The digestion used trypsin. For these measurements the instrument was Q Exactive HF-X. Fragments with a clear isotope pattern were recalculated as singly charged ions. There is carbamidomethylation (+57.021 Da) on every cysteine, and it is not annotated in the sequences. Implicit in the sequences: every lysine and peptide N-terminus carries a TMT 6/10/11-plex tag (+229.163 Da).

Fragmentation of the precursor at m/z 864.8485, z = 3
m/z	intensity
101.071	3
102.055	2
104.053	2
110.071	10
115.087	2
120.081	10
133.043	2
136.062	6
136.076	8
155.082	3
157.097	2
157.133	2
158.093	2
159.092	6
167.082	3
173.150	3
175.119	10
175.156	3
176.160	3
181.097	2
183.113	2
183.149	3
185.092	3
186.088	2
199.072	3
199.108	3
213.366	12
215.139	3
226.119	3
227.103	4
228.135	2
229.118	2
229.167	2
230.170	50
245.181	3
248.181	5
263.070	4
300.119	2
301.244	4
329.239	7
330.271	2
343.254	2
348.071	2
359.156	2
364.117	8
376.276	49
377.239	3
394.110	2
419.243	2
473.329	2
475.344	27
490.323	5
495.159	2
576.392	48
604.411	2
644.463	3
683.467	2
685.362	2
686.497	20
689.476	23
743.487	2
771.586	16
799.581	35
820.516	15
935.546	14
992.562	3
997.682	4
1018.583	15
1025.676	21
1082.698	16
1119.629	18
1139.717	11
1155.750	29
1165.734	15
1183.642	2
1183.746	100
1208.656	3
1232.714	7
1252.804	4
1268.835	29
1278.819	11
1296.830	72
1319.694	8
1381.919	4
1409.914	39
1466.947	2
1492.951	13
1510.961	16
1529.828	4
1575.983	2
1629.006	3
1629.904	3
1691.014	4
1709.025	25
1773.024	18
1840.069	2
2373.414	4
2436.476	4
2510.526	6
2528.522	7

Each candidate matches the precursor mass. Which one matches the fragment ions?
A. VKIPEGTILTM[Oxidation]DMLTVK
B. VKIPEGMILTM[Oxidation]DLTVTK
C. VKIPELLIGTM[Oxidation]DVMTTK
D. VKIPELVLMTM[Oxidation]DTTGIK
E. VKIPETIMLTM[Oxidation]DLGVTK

The answer is A, VKIPEGTILTM[Oxidation]DMLTVK.

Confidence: confident
Fragment annotation:
- 376.276: y1 +K
- 475.344: y2 +V
- 576.392: y3 +T
- 689.476: y4 +L
- 820.516: y5 +M
- 935.546: y6 +D
- 329.239: b1 +V
- 686.497: b2 +K
- 799.581: b3 +I
- 1025.676: b5 +PE
- 1082.698: b6 +G
- 1183.746: b7 +T
- 1296.830: b8 +I
- 1409.914: b9 +L
- 1510.961: b10 +T
- 1773.024: b12 +M[Oxidation]D
- 1018.583: y7-CH4SO
- 1119.629: y8-CH4SO
- 1232.714: y9-CH4SO
- 1165.734: b7-H2O
- 1278.819: b8-H2O
- 1492.951: b10-H2O
- 1709.025: b12-CH4SO
- 1840.069: b13-CH4SO
- 301.244: a1
- 771.586: a3
- 997.682: a5
- 1155.750: a7
- 1268.835: a8
- 1381.919: a9
- 199.108: internal-PE-CO
- 215.139: internal-TI
- 227.103: internal-PE
- 263.070: internal-M[Oxidation]D
- 364.117: internal-TM[Oxidation]D
- 394.110: internal-M[Oxidation]DM
- 495.159: internal-TM[Oxidation]DM
- 102.055: imm. E
- 104.053: imm. M
- 230.170: whole tag